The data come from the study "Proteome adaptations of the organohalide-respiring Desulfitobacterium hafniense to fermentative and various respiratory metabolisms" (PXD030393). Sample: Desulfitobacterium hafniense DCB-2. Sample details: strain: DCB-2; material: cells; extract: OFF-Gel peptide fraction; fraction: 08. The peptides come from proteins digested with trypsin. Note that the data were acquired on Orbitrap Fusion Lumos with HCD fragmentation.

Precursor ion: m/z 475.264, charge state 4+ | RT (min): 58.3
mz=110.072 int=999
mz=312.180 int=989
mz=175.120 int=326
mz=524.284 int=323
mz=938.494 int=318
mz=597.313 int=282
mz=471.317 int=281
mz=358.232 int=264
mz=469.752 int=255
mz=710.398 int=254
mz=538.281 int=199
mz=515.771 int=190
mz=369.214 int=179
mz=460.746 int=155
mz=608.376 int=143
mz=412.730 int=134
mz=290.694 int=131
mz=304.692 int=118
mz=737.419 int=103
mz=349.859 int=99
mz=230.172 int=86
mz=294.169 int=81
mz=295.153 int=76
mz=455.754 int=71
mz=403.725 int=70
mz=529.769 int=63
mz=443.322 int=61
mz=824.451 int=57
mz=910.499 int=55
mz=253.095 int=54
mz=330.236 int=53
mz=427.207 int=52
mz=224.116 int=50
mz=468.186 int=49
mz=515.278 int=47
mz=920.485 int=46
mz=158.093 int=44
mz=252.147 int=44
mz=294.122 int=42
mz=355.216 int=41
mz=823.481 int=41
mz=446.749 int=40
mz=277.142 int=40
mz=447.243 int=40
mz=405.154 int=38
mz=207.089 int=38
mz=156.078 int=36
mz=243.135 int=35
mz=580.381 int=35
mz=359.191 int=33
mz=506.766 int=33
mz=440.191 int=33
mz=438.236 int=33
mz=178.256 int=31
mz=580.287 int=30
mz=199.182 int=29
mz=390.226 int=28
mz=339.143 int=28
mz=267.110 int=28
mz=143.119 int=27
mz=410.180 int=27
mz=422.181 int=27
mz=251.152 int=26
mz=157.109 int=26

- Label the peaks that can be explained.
  175.120 y1
312.180 y2
427.207 y3
597.313 y5
710.398 y6
823.481 y7
358.232 b1
471.317 b2
608.376 b3
304.692 b3(2+)
737.419 b4
369.214 b4(2+)
824.451 b5
412.730 b5(2+)
938.494 b6
469.752 b6(2+)
538.281 b7(2+)
359.191 b7(3+)
157.109 y1-18
158.093 y1-17
294.169 y2-18
295.153 y2-17
410.180 y3-17
580.287 y5-17
403.725 b5-18(2+)
920.485 b6-18
460.746 b6-18(2+)
529.769 b7-17(2+)
330.236 a1
443.322 a2
580.381 a3
910.499 a6
251.152 internal IH
253.095 internal DH
267.110 internal HE
339.143 internal SNH
468.186 internal HESN
110.072 immonium H
230.172 whole tag

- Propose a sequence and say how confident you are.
  (tmt)-QIHESNHLLGIDHR 99%